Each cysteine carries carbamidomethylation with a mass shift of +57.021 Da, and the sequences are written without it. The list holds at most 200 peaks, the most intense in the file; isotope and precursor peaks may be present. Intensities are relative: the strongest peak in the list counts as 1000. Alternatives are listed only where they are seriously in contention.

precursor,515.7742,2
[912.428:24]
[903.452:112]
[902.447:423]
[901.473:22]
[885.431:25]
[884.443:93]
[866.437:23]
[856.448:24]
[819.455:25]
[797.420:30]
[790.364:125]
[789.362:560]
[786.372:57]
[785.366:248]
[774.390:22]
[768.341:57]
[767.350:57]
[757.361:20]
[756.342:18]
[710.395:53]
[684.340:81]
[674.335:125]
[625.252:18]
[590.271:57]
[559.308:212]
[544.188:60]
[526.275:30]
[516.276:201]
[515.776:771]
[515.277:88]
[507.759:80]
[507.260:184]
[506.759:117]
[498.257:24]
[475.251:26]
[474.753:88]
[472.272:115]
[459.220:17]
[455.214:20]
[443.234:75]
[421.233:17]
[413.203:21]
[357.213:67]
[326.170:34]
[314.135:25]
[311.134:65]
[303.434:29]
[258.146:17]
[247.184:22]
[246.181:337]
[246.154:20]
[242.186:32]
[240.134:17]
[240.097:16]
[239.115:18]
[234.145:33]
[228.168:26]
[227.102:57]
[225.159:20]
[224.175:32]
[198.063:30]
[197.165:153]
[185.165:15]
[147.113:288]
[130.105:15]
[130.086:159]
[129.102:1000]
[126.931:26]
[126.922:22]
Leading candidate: KIDDSPEVK (confident, 99%)
Formula: C44H75N11O17
Error: -0.4 ppm
Residues whose order the peaks leave open: P6-E7
Peak annotations: 129.102 y1-H2O; 130.086 y1-NH3; 130.105 y1-H2O isotope; 147.113 y1; 224.175 b2-H2O; 225.159 b2-NH3; 227.102 internal PE; 228.168 y2-H2O; 242.186 b2; 246.181 y2; 247.184 y2 isotope; 314.135 internal SPE; 326.170 internal PEV; 357.213 b3; 413.203 internal SPEV; 455.214 b4-NH3; 472.272 y4; 507.260 precursor-NH3++; 507.759 precursor-NH3++ isotope; 515.776 precursor++; 516.276 precursor++ isotope; 559.308 y5; 674.335 y6; 767.350 b7-H2O; 768.341 b7-NH3; 785.366 b7; 786.372 b7 isotope; 789.362 y7; 790.364 y7 isotope; 884.443 b8; 902.447 y8; 903.452 y8 isotope

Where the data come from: The enzyme used for digestion was trypsin. Ions fragmented via HCD.